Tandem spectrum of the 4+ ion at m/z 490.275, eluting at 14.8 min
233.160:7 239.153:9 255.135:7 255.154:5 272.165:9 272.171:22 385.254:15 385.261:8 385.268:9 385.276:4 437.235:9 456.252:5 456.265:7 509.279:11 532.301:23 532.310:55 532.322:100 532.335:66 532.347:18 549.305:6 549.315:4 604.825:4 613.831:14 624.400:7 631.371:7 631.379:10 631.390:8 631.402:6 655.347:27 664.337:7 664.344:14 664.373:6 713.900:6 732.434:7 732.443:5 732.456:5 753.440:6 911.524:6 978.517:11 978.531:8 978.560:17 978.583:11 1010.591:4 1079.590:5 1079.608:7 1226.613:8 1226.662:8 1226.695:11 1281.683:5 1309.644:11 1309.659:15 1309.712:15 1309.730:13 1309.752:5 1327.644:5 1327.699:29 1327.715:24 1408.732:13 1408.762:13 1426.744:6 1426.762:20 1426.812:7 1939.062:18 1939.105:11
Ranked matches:
1. RNGKPVTTGVSETVFLPR [0.99]
Modified residues: none | Molecular formula: C86H144N26O26 | Intensity explained: 40% | Bond coverage: 10 of 17 | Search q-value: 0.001 | Protein match: HLA class II histocompatibility antigen, DR alpha chain (HLA-DRA, P01903) | Residues: 148-165 | Organism: Homo sapiens | Measured neutral mass: 1957.071 Da | Residues the ladder does not order: R1-K4, P5-T7, T8-G9, P17-R18
Identified fragments: 532.322 -> y4, 1327.699 -> b13, 655.347 -> b13-H2O++, 272.171 -> y2, 1426.762 -> b14, 1309.712 -> b13-H2O, 385.254 -> y3, 613.831 -> b12++, 664.344 -> b13++, 1408.762 -> b14-H2O, 631.390 -> y5, 1226.662 -> b12, 456.265 -> b4, 713.900 -> b14++, 549.305 -> b11++, 753.440 -> b7, 456.252 -> b9++, 732.443 -> y6, 1079.590 -> b11-H2O, 1010.591 -> b10, 604.825 -> b12-H2O++

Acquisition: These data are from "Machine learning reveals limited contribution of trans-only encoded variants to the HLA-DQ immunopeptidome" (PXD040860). The material is from Homo sapiens. A protease was not used on the sample before the peptides were measured. Source instrument: TripleTOF 5600.